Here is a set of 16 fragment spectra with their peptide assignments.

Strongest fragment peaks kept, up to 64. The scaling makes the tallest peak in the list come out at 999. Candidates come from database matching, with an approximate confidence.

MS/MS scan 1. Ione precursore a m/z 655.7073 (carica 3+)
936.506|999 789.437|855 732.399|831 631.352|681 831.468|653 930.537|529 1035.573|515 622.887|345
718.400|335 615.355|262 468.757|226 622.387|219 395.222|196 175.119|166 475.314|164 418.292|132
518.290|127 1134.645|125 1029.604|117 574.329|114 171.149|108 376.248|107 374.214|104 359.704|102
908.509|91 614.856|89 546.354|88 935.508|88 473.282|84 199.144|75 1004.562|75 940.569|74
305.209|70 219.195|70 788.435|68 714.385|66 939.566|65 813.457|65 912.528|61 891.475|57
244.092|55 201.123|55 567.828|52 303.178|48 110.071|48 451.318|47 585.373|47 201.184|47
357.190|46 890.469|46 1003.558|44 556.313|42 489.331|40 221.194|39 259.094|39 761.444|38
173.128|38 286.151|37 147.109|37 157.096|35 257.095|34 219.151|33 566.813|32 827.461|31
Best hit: [iTRAQ8plex]-AVAGDAFVVVTGTVAQR
Confidence in the match: almost certain
Other contenders: none close
PTMs: an iTRAQ 8-plex tag on the N-terminus
Chemical formula: C80[13C]7H145N24[15N]O26
Calculated mass: 1964.0998 Da
Peak assignments:
171.149,internal-VV-CO
173.128,internal-VT-CO
175.119,y1
199.144,internal-VV
201.123,internal-VT
244.092,internal-AGD
286.151,y2-NH3
303.178,y2
357.190,y3-NH3
374.214,y3
376.248,b1
473.282,y4
475.314,b2
546.354,b3
556.313,y5-H2O
574.329,y5
615.355,y12-H2O++
631.352,y6
714.385,y7-H2O
718.400,b5
732.399,y7
761.444,a6
789.437,b6
813.457,y8-H2O
831.468,y8
908.509,a7
912.528,y9-H2O
930.537,y9
936.506,b7
1029.604,y10
1035.573,b8
1134.645,b9

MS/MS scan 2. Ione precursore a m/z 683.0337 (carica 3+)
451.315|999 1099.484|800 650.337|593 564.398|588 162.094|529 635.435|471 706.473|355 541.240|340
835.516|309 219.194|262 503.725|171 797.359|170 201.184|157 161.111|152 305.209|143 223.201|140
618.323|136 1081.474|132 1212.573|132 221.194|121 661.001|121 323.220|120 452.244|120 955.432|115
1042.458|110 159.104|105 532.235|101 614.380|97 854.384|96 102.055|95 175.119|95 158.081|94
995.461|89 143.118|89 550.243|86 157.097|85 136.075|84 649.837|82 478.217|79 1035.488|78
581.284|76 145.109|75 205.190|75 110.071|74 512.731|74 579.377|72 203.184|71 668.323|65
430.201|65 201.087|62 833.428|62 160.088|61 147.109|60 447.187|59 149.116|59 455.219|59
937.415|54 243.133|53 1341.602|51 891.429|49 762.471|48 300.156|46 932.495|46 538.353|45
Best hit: [iTRAQ8plex]-M[Oxidation]ESEGTSGIEAALK[iTRAQ8plex]
Confidence in the match: almost certain
Other contenders: none close
PTMs: an iTRAQ 8-plex tag on the N-terminus, oxidation on M1 and an iTRAQ 8-plex tag on K14
Chemical formula: C72[13C]14H147N21[15N]2O31S
Calculated mass: 2046.0764 Da
Peak assignments:
102.055,immonium E
201.087,internal-EA
243.133,internal-IE
300.156,internal-GIE
305.209,whole tag
451.315,y1
452.244,b1
564.398,y2
581.284,b2
635.435,y3
668.323,b3
706.473,y4
797.359,b4
835.516,y5
854.384,b5
891.429,b6-CH4SO
937.415,b6-H2O
955.432,b6
1035.488,b8-CH4SO
1042.458,b7
1081.474,b8-H2O
1099.484,b8
1212.573,b9
1341.602,b10

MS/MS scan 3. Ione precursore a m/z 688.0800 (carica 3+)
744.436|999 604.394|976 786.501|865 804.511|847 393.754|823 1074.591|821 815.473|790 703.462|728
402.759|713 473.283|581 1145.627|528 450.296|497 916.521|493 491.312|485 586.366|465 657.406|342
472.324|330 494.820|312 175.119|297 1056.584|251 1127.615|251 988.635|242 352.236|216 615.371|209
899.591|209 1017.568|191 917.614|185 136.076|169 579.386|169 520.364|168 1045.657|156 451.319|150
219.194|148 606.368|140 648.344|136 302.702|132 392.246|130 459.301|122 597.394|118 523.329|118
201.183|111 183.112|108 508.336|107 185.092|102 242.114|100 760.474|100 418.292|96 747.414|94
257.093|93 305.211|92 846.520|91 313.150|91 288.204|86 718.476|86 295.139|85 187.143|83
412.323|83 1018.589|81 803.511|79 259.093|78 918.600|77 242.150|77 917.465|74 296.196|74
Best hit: [iTRAQ8plex]-SVLVTIAGTTASALGQIR
Confidence in the match: almost certain
Other contenders: none close
PTMs: an iTRAQ 8-plex tag on the N-terminus
Chemical formula: C83[13C]7H160N25[15N]O28
Calculated mass: 2061.2101 Da
Peak assignments:
175.119,y1
242.150,internal-QI
288.204,y2
305.211,whole tag
392.246,b1
473.283,y4
491.312,b2
586.366,y5
604.394,b3
657.406,y6
703.462,b4
744.436,y7
786.501,b5-H2O
804.511,b5
815.473,y8
899.591,b6-H2O
916.521,y9
988.635,b7
1017.568,y10
1045.657,b8
1056.584,y11-H2O
1074.591,y11
1127.615,y12-H2O
1145.627,y12

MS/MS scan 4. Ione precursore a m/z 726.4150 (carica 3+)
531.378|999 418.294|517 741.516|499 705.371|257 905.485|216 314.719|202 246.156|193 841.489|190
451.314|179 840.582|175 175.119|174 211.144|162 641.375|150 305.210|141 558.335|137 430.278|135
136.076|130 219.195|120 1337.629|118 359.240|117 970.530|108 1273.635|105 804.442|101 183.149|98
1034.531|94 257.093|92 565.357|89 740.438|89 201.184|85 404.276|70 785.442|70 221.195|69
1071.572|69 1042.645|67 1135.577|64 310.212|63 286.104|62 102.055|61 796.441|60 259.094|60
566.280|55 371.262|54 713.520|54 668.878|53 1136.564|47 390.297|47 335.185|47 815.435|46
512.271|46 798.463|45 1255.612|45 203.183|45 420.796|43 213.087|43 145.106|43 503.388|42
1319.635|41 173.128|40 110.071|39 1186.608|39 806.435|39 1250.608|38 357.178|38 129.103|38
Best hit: [iTRAQ8plex]-IIPLVSDTETVM[Oxidation]QAIAR
Confidence in the match: highly likely
Other contenders: none close
PTMs: an iTRAQ 8-plex tag on the N-terminus and oxidation on M12
Chemical formula: C88[13C]7H165N24[15N]O30S
Calculated mass: 2176.2080 Da
Peak assignments:
102.055,immonium E
175.119,y1
183.149,internal-IP-CO
211.144,internal-IP
246.156,y2
305.210,whole tag
310.212,internal-PLV
359.240,y3
390.297,a1
418.294,b1
430.278,y4
503.388,a2
512.271,internal-PLVSD
531.378,b2
558.335,y5
641.375,y6-CH4SO
705.371,y6
713.520,a4
740.438,y7-CH4SO
741.516,b4
804.442,y7
840.582,b5
841.489,y8-CH4SO
905.485,y8
970.530,y9-CH4SO
1034.531,y9
1042.645,b7
1071.572,y10-CH4SO
1135.577,y10
1186.608,y11-CH4SO
1250.608,y11
1273.635,y12-CH4SO
1319.635,y12-H2O
1337.629,y12

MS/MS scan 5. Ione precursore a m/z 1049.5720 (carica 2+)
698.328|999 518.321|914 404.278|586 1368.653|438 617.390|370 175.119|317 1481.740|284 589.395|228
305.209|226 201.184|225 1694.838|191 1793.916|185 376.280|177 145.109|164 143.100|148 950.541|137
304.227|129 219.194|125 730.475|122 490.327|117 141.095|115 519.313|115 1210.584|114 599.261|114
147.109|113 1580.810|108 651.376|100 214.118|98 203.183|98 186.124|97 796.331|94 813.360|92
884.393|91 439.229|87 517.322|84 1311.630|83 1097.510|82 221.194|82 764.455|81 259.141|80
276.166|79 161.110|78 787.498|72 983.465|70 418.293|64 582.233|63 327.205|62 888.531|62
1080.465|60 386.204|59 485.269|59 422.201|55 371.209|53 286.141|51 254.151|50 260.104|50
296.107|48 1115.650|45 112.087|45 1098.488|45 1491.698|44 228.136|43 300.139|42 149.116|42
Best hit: [iTRAQ8plex]-VNVIGTLNVADVC[Carbamidomethyl]YTR
Confidence in the match: almost certain
Other contenders: none close
PTMs: an iTRAQ 8-plex tag on the N-terminus and carbamidomethylation on C13
Chemical formula: C84[13C]7H152N25[15N]O28S
Calculated mass: 2097.1195 Da
Peak assignments:
112.087,immonium R-NH3
175.119,y1
186.124,internal-NV-CO
214.118,internal-NV
228.136,internal-LN
259.141,y2-NH3
260.104,internal-VC[Carbamidomethyl]
276.166,y2
286.141,internal-VAD
376.280,a1
386.204,internal-GTLN
404.278,b1
422.201,y3-NH3
439.229,y3
490.327,a2
518.321,b2
582.233,y4-NH3
589.395,a3
599.261,y4
617.390,b3
698.328,y5
730.475,b4
787.498,b5
796.331,y6-NH3
813.360,y6
884.393,y7
983.465,y8
1080.465,y9-NH3
1097.510,y9
1210.584,y10
1311.630,y11
1368.653,y12
1481.740,y13
1580.810,y14
1694.838,y15

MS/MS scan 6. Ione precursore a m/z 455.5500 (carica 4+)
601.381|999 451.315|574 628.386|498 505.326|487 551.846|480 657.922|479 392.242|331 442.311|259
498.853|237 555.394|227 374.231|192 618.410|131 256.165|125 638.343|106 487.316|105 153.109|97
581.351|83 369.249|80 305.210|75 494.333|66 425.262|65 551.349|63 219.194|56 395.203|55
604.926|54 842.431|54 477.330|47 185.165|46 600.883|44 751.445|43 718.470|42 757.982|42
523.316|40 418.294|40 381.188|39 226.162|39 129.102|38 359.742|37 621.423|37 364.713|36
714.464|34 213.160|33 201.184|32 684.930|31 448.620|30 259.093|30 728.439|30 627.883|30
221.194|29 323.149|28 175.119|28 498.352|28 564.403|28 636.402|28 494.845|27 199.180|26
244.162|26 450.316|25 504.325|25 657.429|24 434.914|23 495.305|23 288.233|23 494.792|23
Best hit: [iTRAQ8plex]-SILVDRIPGIK[iTRAQ8plex]
Confidence in the match: highly likely
Other contenders: none close
PTMs: an iTRAQ 8-plex tag on the N-terminus and an iTRAQ 8-plex tag on K11
Chemical formula: C69[13C]14H147N21[15N]2O21
Calculated mass: 1818.1552 Da
Peak assignments:
185.165,internal-LV-CO
213.160,internal-LV
226.162,y1++
305.210,whole tag
359.742,y4++
392.242,b1
451.315,y1
477.330,a2
487.316,b2-H2O
494.333,y6++
505.326,b2
551.349,b7++
551.846,y7++
564.403,y2
601.381,y8++
618.410,b3
621.423,y3
628.386,b9++
657.922,y9++
684.930,b10++
714.464,y10++
718.470,y4

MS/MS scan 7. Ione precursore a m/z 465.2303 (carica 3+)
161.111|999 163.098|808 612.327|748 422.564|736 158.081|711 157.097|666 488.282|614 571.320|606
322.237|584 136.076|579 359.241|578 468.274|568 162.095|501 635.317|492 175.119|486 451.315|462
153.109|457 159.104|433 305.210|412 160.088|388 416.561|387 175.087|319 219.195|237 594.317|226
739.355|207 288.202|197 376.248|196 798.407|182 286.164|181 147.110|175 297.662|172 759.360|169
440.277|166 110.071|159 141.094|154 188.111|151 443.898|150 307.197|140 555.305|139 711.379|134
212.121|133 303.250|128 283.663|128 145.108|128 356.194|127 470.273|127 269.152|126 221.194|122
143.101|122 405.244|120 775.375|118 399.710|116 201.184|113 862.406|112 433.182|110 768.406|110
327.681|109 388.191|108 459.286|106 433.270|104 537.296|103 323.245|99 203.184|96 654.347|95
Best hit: [iTRAQ8plex]-YSGM[Oxidation]M[Oxidation]EAIR
Confidence in the match: almost certain
Other contenders: none close
PTMs: an iTRAQ 8-plex tag on the N-terminus, oxidation on M4 and oxidation on M5
Chemical formula: C51[13C]7H96N15[15N]O19S2
Calculated mass: 1392.6684 Da
Peak assignments:
136.076,immonium Y
175.119,y1
288.202,y2
305.210,whole tag
359.241,y3
440.277,a1
443.898,precursor-CH4SO+++
468.274,b1
470.273,y4-H2O
488.282,y4
537.296,b2-H2O
555.305,b2
571.320,y5-CH4SO
594.317,b3-H2O
612.327,b3
635.317,y5
759.360,b4
775.375,y7-CH4SO
862.406,y8-CH4SO

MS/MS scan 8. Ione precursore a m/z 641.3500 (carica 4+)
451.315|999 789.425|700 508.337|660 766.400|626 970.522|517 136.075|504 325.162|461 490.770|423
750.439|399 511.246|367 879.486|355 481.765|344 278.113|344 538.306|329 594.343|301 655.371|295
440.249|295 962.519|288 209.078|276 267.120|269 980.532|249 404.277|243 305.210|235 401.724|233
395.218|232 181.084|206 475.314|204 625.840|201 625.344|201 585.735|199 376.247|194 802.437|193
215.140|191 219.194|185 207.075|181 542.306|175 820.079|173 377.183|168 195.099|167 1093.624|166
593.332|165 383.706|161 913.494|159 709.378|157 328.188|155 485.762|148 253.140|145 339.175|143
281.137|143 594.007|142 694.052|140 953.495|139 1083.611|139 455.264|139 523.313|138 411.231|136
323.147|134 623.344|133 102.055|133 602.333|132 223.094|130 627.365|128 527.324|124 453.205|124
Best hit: [iTRAQ8plex]-AFGEGITLVDTALGYGNQK[iTRAQ8plex]
Confidence in the match: highly likely
Other contenders: none close
PTMs: an iTRAQ 8-plex tag on the N-terminus and an iTRAQ 8-plex tag on K19
Chemical formula: C101[13C]14H184N28[15N]2O35
Calculated mass: 2561.3951 Da
Peak assignments:
102.055,immonium E
136.075,immonium Y
278.113,internal-GYG
305.210,whole tag
328.188,internal-LVD
376.247,b1
451.315,y1
485.762,y6++
523.313,b2
542.306,y7++
709.378,b4
750.439,y4
766.400,b5
879.486,b6
913.494,y5
953.495,y6-NH3
962.519,b7-H2O
970.522,y6
980.532,b7
1083.611,y7
1093.624,b8

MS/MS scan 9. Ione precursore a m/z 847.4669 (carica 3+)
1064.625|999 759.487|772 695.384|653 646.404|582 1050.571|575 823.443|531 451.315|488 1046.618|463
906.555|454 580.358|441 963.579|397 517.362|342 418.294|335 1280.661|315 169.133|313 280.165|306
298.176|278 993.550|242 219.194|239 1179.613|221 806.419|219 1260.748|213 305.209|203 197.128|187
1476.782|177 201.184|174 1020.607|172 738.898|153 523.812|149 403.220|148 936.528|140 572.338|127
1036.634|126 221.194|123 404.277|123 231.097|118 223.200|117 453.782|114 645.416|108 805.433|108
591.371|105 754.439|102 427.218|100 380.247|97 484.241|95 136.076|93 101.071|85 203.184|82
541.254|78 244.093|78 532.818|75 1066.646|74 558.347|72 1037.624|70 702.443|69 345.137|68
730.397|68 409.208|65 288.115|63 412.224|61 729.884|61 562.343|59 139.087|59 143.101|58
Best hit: [iTRAQ8plex]-LVELFGTPVTEGGLQDEK[iTRAQ8plex]
Confidence in the match: almost certain
Other contenders: none close
PTMs: an iTRAQ 8-plex tag on the N-terminus and an iTRAQ 8-plex tag on K18
Chemical formula: C100[13C]14H186N26[15N]2O36
Calculated mass: 2539.3995 Da
Peak assignments:
101.071,immonium Q
169.133,internal-PV-CO
197.128,internal-PV
231.097,internal-TE
244.093,internal-QD
280.165,internal-TPV-H2O
298.176,internal-TPV
305.209,whole tag
345.137,internal-TEGG
403.220,y4-H2O++
412.224,y4++
418.294,b1
427.218,internal-PVTE
451.315,y1
484.241,internal-PVTEG
517.362,b2
562.343,y2-H2O
580.358,y2
646.404,b3
695.384,y3
729.884,y11-H2O++
738.898,y11++
759.487,b4
805.433,y4-H2O
806.419,y4-NH3
823.443,y4
906.555,b5
936.528,y5
963.579,b6
993.550,y6
1036.634,a7
1046.618,b7-H2O
1050.571,y7
1064.625,b7
1179.613,y8
1260.748,b9
1280.661,y9
1476.782,y11

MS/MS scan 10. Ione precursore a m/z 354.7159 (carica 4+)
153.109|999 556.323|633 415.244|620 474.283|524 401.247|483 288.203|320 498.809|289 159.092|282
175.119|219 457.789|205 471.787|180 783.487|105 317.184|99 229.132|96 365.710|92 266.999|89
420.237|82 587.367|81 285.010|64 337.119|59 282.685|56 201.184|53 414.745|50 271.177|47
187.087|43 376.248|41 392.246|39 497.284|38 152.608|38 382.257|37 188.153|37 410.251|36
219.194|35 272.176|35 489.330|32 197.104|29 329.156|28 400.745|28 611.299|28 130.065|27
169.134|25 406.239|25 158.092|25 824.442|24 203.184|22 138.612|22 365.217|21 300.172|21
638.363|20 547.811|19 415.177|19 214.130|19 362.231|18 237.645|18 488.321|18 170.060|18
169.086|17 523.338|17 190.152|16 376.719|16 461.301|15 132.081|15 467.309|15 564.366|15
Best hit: [iTRAQ8plex]-DGRPVLWLR
Confidence in the match: almost certain
Other contenders: none close
PTMs: an iTRAQ 8-plex tag on the N-terminus
Chemical formula: C58[13C]7H106N19[15N]O15
Calculated mass: 1414.8352 Da
Peak assignments:
158.092,y1-NH3
159.092,immonium W
175.119,y1
214.130,internal-GR
229.132,y3-NH3++
237.645,y3++
271.177,y2-NH3
272.176,internal-LW-CO
288.203,y2
300.172,internal-LW
317.184,b3++
365.710,b4++
392.246,y6++
406.239,b5-H2O++
410.251,internal-GRPV
415.244,b5++
420.237,b1
471.787,b6++
474.283,y3
498.809,y8++
587.367,y4
783.487,y6

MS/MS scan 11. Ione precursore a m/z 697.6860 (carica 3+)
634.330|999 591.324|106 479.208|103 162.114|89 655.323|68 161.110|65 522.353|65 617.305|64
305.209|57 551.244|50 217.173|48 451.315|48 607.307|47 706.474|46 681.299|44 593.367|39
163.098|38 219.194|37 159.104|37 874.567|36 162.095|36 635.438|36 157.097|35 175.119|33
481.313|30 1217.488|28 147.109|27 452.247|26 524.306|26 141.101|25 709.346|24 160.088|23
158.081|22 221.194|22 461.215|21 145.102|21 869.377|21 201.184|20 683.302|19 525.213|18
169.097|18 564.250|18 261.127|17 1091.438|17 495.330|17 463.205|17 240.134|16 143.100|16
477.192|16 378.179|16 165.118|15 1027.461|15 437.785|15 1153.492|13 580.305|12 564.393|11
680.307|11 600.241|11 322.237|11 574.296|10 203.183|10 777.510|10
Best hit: [iTRAQ8plex]-M[Oxidation]QEC[Carbamidomethyl]M[Oxidation]SNPAALAK[iTRAQ8plex]
Confidence in the match: highly likely
Other contenders: none close
PTMs: an iTRAQ 8-plex tag on the N-terminus, oxidation on M1, carbamidomethylation on C4, oxidation on M5 and an iTRAQ 8-plex tag on K13
Chemical formula: C72[13C]14H147N23[15N]2O28S3
Calculated mass: 2090.0420 Da
Peak assignments:
305.209,whole tag
437.785,y6++
451.315,y1
452.247,b1
522.353,y2
580.305,b2
635.438,y3
706.474,y4
709.346,b3
777.510,y5
869.377,b4
874.567,y6
1153.492,b7-CH4SO
1217.488,b7

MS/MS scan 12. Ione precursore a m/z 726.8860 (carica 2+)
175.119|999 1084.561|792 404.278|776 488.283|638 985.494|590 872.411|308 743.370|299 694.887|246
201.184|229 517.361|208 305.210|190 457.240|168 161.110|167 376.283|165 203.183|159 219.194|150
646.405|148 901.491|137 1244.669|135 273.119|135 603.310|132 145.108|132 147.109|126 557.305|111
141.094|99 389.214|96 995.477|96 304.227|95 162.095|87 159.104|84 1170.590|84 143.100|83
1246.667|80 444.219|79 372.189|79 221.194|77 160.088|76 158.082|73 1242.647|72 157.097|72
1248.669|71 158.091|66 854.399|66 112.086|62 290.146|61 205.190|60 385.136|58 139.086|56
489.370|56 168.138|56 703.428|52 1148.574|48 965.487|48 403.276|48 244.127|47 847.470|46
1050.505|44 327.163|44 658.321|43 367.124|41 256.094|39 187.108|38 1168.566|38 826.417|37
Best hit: [iTRAQ8plex]-VIEGM[Oxidation]DVVDR
Confidence in the match: almost certain
Other contenders: none close
PTMs: an iTRAQ 8-plex tag on the N-terminus and oxidation on M5
Chemical formula: C54[13C]7H105N16[15N]O21S
Calculated mass: 1451.7597 Da
Peak assignments:
112.086,immonium R-NH3
158.091,y1-NH3
175.119,y1
273.119,y2-NH3
290.146,y2
305.210,whole tag
372.189,y3-NH3
376.283,a1
389.214,y3
404.278,b1
488.283,y4
489.370,a2
517.361,b2
603.310,y5
646.405,b3
694.887,precursor-CH4SO++
703.428,b4
743.370,y7-CH4SO
872.411,y8-CH4SO
901.491,b6-CH4SO
965.487,b6
985.494,y9-CH4SO

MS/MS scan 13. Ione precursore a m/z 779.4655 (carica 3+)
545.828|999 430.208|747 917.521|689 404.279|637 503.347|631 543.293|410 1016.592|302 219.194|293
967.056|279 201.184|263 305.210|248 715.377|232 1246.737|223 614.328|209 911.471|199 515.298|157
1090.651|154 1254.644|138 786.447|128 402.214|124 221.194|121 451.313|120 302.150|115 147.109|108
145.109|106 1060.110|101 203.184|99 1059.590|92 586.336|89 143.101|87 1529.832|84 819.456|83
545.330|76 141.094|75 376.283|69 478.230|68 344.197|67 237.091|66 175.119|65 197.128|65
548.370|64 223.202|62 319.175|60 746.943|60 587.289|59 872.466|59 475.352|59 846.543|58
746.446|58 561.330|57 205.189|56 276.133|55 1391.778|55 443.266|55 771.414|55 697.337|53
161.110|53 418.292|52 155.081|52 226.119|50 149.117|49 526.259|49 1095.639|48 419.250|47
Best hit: [iTRAQ8plex]-VVPVFVSVDPARDSLK[iTRAQ8plex]
Confidence in the match: highly likely
Other contenders: none close
PTMs: an iTRAQ 8-plex tag on the N-terminus and an iTRAQ 8-plex tag on K16
Chemical formula: C93[13C]14H178N26[15N]2O29
Calculated mass: 2335.3725 Da
Peak assignments:
305.210,whole tag
344.197,internal-PVF
376.283,a1
404.279,b1
443.266,internal-VPVF
451.313,y1
475.352,a2
503.347,b2
545.828,y7++
819.456,y12++
846.543,b5
917.521,y14++
967.056,y15++
1090.651,y7
1246.737,b9
1391.778,y10

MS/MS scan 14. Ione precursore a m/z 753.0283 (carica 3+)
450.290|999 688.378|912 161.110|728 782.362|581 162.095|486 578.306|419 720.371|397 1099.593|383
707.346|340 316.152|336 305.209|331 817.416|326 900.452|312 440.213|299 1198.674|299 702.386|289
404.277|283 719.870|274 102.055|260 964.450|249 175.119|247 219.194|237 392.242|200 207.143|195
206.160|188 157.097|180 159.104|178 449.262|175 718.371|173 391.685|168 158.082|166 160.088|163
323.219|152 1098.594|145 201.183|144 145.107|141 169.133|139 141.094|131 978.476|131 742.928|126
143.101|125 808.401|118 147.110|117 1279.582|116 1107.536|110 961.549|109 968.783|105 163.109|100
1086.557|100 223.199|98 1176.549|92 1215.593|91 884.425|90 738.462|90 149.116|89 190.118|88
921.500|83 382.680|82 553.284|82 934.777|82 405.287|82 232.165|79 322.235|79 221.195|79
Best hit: [iTRAQ8plex]-TM[Oxidation]NDPVESVM[Oxidation]DSNAAALR
Confidence in the match: highly likely
Other contenders: none close
PTMs: an iTRAQ 8-plex tag on the N-terminus, oxidation on M2 and oxidation on M10
Chemical formula: C84[13C]7H153N26[15N]O35S2
Calculated mass: 2256.0669 Da
Peak assignments:
102.055,immonium E
175.119,y1
305.209,whole tag
702.386,y7
782.362,b4
817.416,y8
900.452,y9-CH4SO
964.450,y9
978.476,b6
1086.557,y11-CH4SO
1107.536,b7
1176.549,b8-H2O
1215.593,y12-CH4SO
1279.582,y12

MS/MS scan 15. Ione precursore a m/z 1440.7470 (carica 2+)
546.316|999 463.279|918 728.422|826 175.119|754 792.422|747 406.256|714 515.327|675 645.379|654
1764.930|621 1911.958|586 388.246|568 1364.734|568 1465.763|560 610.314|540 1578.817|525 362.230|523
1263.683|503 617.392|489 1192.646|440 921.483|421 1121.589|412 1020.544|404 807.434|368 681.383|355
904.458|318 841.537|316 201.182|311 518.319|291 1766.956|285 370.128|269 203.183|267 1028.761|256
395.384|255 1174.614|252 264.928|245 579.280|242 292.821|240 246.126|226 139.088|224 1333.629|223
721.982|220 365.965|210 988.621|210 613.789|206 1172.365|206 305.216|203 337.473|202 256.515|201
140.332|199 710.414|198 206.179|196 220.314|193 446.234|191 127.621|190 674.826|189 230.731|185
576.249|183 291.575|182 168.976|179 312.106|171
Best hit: [iTRAQ8plex]-TGM[Oxidation]VM[Oxidation]IFGEITTAATVNYEQVIR
Confidence in the match: almost certain
Other contenders: none close
PTMs: an iTRAQ 8-plex tag on the N-terminus, oxidation on M3 and oxidation on M5
Chemical formula: C119[13C]7H206N31[15N]O40S2
Calculated mass: 2879.4716 Da
Peak assignments:
175.119,y1
406.256,b1
463.279,b2
515.327,y4
546.316,b3-CH4SO
610.314,b3
792.422,b5-CH4SO
807.434,y6
904.458,y7-NH3
921.483,y7
1020.544,y8
1121.589,y9
1174.614,y10-H2O
1192.646,y10
1263.683,y11
1364.734,y12
1465.763,y13
1764.930,y16
1911.958,y17

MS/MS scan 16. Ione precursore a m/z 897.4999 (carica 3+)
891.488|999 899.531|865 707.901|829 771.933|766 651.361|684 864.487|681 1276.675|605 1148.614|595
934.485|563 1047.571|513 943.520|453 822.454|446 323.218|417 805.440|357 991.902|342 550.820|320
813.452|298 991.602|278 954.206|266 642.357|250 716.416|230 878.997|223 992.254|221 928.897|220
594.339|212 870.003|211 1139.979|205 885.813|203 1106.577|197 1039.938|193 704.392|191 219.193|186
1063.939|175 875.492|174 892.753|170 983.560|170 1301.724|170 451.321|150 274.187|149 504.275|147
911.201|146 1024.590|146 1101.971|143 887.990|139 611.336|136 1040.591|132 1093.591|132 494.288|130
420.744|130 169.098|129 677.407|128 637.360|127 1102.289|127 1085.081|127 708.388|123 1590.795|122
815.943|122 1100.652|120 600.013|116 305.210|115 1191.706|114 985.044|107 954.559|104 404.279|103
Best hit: [iTRAQ8plex]-IVHDAFLSNLQTLETTVTEVR
Confidence in the match: almost certain
Other contenders: none close
PTMs: an iTRAQ 8-plex tag on the N-terminus
Chemical formula: C112[13C]7H196N31[15N]O38
Calculated mass: 2689.4593 Da
Peak assignments:
274.187,y2
305.210,whole tag
420.744,b5++
494.288,b6++
504.275,y4
550.820,b7++
594.339,b8++
642.357,b9-H2O++
651.361,b9++
704.392,y6
707.901,b10++
771.933,b11++
805.440,y7
813.452,b12-H2O++
822.454,b12++
870.003,b13-H2O++
878.997,b13++
891.488,precursor-H2O+++
934.485,y8
943.520,b14++
985.044,b15-H2O++
1047.571,y9
1100.652,b7
1148.614,y10
1276.675,y11
1301.724,b9

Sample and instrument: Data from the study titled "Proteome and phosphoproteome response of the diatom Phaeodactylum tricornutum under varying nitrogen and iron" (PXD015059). Sample species: Phaeodactylum tricornutum. Protease for the digest: trypsin. The mass spectrometer was LTQ Orbitrap Velos.